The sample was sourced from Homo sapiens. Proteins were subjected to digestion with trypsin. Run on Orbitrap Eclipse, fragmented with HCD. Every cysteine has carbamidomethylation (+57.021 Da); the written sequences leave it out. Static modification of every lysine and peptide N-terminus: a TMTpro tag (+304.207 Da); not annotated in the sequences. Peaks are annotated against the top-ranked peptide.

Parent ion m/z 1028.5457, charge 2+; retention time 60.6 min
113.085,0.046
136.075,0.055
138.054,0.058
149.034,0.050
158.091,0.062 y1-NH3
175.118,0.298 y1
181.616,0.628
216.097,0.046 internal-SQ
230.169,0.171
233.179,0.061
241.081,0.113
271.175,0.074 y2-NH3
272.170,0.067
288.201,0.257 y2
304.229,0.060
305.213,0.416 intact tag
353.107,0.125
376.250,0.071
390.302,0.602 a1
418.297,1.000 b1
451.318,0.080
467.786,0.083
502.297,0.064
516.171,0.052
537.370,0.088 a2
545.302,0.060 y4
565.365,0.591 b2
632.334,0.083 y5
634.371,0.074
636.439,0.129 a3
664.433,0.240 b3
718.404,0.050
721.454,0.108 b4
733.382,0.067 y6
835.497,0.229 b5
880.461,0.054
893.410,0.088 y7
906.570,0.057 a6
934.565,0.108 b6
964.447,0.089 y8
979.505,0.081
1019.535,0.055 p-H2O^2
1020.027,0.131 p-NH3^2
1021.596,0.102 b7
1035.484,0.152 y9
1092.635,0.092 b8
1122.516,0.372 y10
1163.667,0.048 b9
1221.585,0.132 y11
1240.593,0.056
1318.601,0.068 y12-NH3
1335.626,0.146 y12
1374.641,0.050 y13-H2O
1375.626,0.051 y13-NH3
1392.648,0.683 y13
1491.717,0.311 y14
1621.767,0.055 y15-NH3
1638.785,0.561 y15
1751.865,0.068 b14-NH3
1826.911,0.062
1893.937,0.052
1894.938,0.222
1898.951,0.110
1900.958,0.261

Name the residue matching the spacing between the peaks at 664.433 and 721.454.
Taking the difference yields 57.021, in agreement with glycine (G), residue mass 57.021.

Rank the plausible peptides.
- IFVGNVSAACTSQELR, probability 99%